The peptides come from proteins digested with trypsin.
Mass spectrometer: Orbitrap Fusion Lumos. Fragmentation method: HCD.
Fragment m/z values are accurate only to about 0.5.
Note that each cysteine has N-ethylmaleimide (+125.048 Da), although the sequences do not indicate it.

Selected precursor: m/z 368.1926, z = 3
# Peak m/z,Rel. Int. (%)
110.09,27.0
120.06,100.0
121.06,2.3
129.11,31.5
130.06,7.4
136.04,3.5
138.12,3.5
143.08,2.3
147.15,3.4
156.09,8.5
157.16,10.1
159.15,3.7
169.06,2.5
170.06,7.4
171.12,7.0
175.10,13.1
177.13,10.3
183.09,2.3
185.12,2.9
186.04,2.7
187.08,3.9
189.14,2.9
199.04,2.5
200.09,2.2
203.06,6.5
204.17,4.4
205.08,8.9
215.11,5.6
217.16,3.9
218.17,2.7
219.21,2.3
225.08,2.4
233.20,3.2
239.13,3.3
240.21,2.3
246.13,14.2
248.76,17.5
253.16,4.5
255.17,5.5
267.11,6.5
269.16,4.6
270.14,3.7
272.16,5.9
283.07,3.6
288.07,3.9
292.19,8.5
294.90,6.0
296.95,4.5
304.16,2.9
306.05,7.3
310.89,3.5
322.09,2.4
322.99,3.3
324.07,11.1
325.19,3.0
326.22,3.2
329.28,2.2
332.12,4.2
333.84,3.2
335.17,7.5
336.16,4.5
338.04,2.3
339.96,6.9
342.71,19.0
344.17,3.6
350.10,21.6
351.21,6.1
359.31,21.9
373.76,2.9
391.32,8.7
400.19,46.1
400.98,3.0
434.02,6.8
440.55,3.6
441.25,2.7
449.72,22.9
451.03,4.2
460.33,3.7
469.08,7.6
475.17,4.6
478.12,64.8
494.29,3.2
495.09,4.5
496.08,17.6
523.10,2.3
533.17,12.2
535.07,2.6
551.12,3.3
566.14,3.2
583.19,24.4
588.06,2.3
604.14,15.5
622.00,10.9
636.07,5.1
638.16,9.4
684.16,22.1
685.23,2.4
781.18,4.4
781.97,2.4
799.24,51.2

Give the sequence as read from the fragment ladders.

With a charge of 3+, the precursor at m/z 368.1926 amounts to 1101.556 Da as a neutral molecule.

With water plus a proton (19.018) as the starting point, the y ladder from the C-terminus reads:
y1 175.10: +156.08 = R
y2 246.13: +71.03 = A
y3 359.31: +113.18 = L/I
y4 496.08: +136.77 = H
y5 583.19: +87.11 = S
y6 684.16: +100.97 = T
y7 799.24: +115.08 = D
From the last y ion to the whole peptide (MH+): 303.32 = tentatively F + R, or M(+15.99) + R, order unknown

That gives [303.32 Da]DTSHLAR; these steps do not settle the rest. Each L may be isoleucine.

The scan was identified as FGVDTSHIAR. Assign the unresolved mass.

The gap of 303.32 is FGV, calculated 303.158.
Total: 1101.557 Da calculated, 1101.556 Da from the precursor.

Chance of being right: 0.99
Peak annotations:
imm(F): 120.06
y(9)^2 or y(4)-H2O: 478.12
y(7): 799.24
y(7)^2: 400.19
imm(H): 110.09
y(5): 583.19
y(8)^2: 449.72
y(6): 684.16
y(3): 359.31
y(6)^2: 342.71
y(4): 496.08
y(4)^2: 248.76
y(2): 246.13
y(1): 175.10
a(2): 177.13
y(1)-H2O: 157.16
b(2): 205.08
y(5)^2: 292.19
y(6) M+1: 685.23